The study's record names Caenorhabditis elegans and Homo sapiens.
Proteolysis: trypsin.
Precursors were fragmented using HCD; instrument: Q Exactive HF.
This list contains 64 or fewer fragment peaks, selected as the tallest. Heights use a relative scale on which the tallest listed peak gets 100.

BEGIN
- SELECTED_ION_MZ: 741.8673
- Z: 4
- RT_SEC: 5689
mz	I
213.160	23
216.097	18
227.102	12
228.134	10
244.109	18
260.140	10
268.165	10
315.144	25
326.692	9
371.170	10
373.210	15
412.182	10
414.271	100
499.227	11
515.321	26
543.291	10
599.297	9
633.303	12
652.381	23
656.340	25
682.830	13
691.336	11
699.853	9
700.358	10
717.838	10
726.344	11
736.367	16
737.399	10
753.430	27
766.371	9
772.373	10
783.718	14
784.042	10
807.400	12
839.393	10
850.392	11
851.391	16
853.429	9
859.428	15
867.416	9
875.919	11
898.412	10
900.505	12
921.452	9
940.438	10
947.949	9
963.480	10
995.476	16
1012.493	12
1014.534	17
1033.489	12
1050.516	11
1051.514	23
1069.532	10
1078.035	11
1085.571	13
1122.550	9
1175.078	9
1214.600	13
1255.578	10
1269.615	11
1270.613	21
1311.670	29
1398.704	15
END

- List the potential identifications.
  TTWGAVGHGALYHSQSPEANFTHTPGLK
Confidence: almost certain
Alternatives: nothing close

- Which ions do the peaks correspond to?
  y4 = 414.271, y5 = 515.321, y6 = 652.381, y6^2 = 326.692, y7 = 753.430, y8 = 900.505, y9 = 1014.534, y10 = 1085.571, y10^2 = 543.291, y12 = 1311.670, y12^2 = 656.340, y13 = 1398.704, y13^2 = 699.853, y15^2 = 807.400, y20^2 = 1078.035, y22^2 = 1175.078, y22^3 = 783.718, y25^3 = 859.428, y26^3 = 921.452, b9 = 867.416, b12 = 1214.600, b17^2 = 875.919, b18^2 = 940.438, y11-NH3^2 = 599.297, y13-NH3^2 = 691.336, y20-NH3^2 = 1069.532, b3-H2O = 371.170, b5-H2O = 499.227, internal-SQ = 216.097, internal-PE = 227.102, internal-GAV = 228.134, internal-WG = 244.109, internal-PGL = 268.165, internal-WGA = 315.144, internal-PEAN = 412.182, y13^2+i = 700.358

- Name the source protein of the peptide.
  2-oxoisovalerate dehydrogenase subunit beta, mitochondrial (bckd-1b, Q93619, Caenorhabditis elegans), residues 158 to 185.